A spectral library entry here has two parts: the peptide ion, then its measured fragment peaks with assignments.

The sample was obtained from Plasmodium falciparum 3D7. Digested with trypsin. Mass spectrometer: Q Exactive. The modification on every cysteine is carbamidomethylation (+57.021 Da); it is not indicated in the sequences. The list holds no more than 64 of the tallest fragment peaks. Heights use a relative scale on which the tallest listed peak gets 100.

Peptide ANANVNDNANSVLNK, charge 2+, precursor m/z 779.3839
129.101 15 y1-H2O+
141.066 5
153.872 6
160.480 6
169.061 6 b2-NH3+
186.087 71 b2+
190.666 9
221.472 9
225.137 7
257.125 11 b3+
261.155 21 y2+
354.142 9 b4-NH3+
374.241 30 y3+
408.193 16
442.783 12
572.756 13
859.462 28 y8+
883.848 17
974.495 24 y9+
1088.529 100 y10+
1089.560 19
Probability correct: 99%